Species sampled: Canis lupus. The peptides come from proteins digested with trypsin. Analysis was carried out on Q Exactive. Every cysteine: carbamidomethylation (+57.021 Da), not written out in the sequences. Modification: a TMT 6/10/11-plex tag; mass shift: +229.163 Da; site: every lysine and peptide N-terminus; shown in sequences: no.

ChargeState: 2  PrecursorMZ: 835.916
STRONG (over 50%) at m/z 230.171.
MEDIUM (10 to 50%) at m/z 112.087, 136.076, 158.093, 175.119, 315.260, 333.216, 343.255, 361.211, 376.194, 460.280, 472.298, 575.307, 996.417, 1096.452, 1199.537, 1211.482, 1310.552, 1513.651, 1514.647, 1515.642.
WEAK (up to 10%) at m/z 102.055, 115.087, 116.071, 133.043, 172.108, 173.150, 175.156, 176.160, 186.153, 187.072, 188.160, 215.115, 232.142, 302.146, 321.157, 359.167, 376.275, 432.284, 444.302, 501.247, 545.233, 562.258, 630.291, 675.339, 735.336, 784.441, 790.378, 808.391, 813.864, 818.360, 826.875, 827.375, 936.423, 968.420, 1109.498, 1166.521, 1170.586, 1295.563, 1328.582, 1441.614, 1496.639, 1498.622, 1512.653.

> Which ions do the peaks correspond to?
y1+ +R at 175.119, y3+ +YY at 501.247, y4+ +E at 630.291, y9+ at 1199.537, y10+ +E at 1328.582, b1+ +L at 343.255, b2+ +E at 472.298, b5+ +PSQ at 784.441, b8+ +QEE at 1170.586, y1-NH3+ at 158.093, y2-NH3+ at 321.157, a1+ at 315.260, a2+ at 444.302, imm E at 102.055, imm R-NH3 at 112.087, imm Y at 136.076, cleaved tag at 230.171

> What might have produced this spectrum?
LEPSQQEEYYR - high, 99%